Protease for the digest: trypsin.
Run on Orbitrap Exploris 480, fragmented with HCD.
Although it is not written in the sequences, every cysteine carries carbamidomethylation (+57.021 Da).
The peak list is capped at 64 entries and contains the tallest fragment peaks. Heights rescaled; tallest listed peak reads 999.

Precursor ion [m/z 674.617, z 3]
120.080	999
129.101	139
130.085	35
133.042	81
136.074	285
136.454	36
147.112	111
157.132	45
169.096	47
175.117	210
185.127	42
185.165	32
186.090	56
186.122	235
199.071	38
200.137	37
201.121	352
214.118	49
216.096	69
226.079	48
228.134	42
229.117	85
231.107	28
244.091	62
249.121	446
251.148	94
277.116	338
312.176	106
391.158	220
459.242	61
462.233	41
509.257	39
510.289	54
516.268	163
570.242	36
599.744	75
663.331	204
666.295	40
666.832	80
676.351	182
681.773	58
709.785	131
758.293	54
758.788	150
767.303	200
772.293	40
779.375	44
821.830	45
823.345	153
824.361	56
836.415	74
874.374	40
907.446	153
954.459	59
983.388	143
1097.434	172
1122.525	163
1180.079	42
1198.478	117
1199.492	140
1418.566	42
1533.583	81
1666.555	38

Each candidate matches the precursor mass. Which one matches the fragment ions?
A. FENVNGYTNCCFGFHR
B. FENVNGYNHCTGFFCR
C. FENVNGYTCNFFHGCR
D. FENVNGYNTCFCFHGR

Option: A; peptide: FENVNGYTNCCFGFHR.

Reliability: confident
Marked peaks:
mz,ion
120.080,F immonium
133.042,C(cam) immonium
136.074,Y immonium
175.117,y1
186.122,int(NV-CO)
214.118,int(NV)
216.096,int(TN)
226.079,int(EN-H2O)
244.091,int(EN)
249.121,a2
277.116,b2
312.176,y2
391.158,b3
459.242,y3
516.268,y4
599.744,y9^2
663.331,y5
709.785,y11^2
758.293,y12-NH3^2
824.361,b7
983.388,y7
1097.434,y8
1198.478,y9
1418.566,y11